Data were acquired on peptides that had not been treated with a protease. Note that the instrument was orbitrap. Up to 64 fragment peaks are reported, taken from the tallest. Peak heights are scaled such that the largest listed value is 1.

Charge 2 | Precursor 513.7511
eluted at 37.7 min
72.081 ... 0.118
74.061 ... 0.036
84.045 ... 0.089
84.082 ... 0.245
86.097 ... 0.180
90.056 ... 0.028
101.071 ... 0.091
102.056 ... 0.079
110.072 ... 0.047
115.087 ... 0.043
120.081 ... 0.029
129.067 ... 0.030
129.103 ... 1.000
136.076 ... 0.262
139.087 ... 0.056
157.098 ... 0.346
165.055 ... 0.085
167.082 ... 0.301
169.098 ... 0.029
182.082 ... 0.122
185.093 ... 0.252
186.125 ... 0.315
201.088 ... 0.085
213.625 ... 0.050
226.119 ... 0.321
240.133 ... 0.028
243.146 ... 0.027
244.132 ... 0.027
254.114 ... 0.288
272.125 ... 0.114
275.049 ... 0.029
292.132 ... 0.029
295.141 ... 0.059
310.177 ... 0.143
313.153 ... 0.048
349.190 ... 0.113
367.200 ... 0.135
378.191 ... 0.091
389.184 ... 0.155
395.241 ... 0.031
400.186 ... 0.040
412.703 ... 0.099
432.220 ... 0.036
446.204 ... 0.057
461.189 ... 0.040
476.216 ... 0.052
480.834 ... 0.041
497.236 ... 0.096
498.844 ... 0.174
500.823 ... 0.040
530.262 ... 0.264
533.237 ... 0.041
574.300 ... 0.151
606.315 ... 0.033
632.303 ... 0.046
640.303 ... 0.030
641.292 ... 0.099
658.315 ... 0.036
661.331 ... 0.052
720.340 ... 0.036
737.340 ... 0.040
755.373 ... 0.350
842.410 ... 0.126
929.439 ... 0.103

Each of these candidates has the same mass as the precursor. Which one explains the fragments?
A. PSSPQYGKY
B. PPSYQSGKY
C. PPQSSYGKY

A = PSSPQYGKY. Totals of matched b and y ions: 12 for A, 4 for B and 6 for C.

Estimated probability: 99%
What each peak is: 182.082: y1, 310.177: y2, 367.200: y3, 530.262: y4, 658.315: y5, 755.373: y6, 378.191: y6^2, 842.410: y7, 929.439: y8, 185.093: b2, 272.125: b3, 497.236: b5, 349.190: y3-H2O, 641.292: y5-NH3, 412.703: y7-H2O^2, 167.082: b2-H2O, 254.114: b3-H2O, 157.098: a2, 244.132: a3, 186.125: internal-GK, 226.119: internal-PQ, 292.132: internal-QY, 295.141: internal-SPQ-H2O, 313.153: internal-SPQ, 389.184: internal-PQY, 400.186: internal-SSPQ, 446.204: internal-PQYG, 476.216: internal-SPQY, 574.300: internal-PQYGK, 84.045: immonium Q-NH3, 84.082: immonium K-NH3, 101.071: immonium Q, 136.076: immonium Y